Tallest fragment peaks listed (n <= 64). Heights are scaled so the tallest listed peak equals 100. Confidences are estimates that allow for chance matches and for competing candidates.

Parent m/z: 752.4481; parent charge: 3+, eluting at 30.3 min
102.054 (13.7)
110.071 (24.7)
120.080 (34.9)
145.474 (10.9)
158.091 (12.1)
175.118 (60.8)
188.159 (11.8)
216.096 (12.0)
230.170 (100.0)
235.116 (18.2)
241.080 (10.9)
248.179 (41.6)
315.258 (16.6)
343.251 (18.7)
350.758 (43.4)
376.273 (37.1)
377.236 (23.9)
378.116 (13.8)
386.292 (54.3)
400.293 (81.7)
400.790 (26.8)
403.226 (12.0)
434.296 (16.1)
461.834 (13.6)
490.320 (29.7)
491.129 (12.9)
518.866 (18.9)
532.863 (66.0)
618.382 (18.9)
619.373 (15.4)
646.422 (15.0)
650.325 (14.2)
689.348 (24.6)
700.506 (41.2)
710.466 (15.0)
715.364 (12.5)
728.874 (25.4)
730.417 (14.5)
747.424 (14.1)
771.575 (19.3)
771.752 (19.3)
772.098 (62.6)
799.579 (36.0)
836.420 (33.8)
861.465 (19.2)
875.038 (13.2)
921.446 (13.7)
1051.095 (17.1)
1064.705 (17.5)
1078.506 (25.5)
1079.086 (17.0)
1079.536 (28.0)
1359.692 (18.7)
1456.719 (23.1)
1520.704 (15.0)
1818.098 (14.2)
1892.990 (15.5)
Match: [TMT6plex]-LK[TMT6plex]VPPAINQFSQALDR (confident, 99%)
Chemical formula: C97[13C]8H173N25[15N]2O27
Mass error: +0.9 ppm
Share of listed intensity explained: 52%
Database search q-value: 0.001
Protein match: Large ribosomal subunit protein eL8 (RPL7A, P32429)
Position in protein: 74-89
Protein's organism: Gallus gallus
Measured neutral mass: 2254.322 Da
Residues the ladder does not order: P5-A6, S11-A13, L14-D15
Fragment annotation:
m/z 175.118: y1
m/z 403.226: y3
m/z 689.348: y6
m/z 836.420: y7
m/z 1078.506: y9
m/z 1359.692: y12
m/z 1456.719: y13
m/z 728.874: y13^2
m/z 343.251: b1
m/z 700.506: b2
m/z 350.758: b2^2
m/z 799.579: b3
m/z 400.293: b3^2
m/z 1064.705: b6
m/z 532.863: b6^2
m/z 646.422: b8^2
m/z 710.466: b9^2
m/z 158.091: y1-NH3
m/z 315.258: a1
m/z 771.575: a3
m/z 216.096: internal SQ
m/z 120.080: imm. F
m/z 230.170: tag ion

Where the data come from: Species: Gallus gallus. Sample conditions: strain: specific-pathogen-free chicken; material: bursa of Fabricius; fraction: 8. The proteins were cleaved with trypsin. Mass spectrometer: Q Exactive Plus. Fragmentation method: HCD.